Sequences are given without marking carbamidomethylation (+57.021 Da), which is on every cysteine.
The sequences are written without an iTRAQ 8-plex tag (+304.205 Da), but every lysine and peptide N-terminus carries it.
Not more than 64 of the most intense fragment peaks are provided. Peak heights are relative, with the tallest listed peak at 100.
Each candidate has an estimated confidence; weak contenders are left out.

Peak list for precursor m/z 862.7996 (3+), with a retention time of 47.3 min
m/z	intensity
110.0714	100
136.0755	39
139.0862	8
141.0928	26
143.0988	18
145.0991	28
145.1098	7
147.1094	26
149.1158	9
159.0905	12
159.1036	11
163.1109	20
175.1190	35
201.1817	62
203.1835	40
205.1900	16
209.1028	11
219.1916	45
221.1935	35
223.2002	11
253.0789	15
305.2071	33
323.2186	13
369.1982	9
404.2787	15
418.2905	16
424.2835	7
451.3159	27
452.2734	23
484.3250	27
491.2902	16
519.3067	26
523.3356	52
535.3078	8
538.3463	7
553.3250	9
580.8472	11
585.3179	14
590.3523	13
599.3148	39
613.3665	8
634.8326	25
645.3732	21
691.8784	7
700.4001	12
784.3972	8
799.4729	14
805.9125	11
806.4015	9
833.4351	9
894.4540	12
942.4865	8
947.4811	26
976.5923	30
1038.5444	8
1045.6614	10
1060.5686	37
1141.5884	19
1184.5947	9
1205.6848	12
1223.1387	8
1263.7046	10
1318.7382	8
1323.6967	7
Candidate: FTFVYGYDEN[+0.9840]KEPIVR
Certainty: very strong, 98%
PTMs: deamidation on N10
Elemental formula: C107[13C]14H180N26[15N]2O34
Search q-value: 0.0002
Peak labels:
110.0714	100	?
136.0755	39	immonium Y
139.0862	8	?
141.0928	26	?
143.0988	18	?
145.0991	28	?
145.1098	7	?
147.1094	26	?
149.1158	9	?
159.0905	12	?
159.1036	11	?
163.1109	20	?
175.1190	35	y1
201.1817	62	?
203.1835	40	?
205.1900	16	?
209.1028	11	?
219.1916	45	?
221.1935	35	?
223.2002	11	?
253.0789	15	?
305.2071	33	?
323.2186	13	?
369.1982	9	?
404.2787	15	?
418.2905	16	?
424.2835	7	a1
451.3159	27	?
452.2734	23	b1
484.3250	27	y4
491.2902	16	?
519.3067	26	?
523.3356	52	y6^2
535.3078	8	b2-18
538.3463	7	?
553.3250	9	b2
580.8472	11	y7^2
585.3179	14	?
590.3523	13	?
599.3148	39	?
613.3665	8	y5
634.8326	25	?
645.3732	21	y8^2
691.8784	7	?
700.4001	12	b3
784.3972	8	?
799.4729	14	b4
805.9125	11	?
806.4015	9	?
833.4351	9	?
894.4540	12	y12^2
942.4865	8	?
947.4811	26	?
976.5923	30	?
1038.5444	8	?
1045.6614	10	y6
1060.5686	37	?
1141.5884	19	?
1184.5947	9	?
1205.6848	12	?
1223.1387	8	?
1263.7046	10	?
1318.7382	8	?
1323.6967	7	?

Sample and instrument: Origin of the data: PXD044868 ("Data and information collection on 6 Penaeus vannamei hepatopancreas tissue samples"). Source species: Penaeus vannamei. Experimental condition: material: hepatopancreas; treatment: white spot syndrome virus infection; time: 12 h post infection. The protein sample was treated with trypsin for digestion. Instrument used: Q Exactive HF.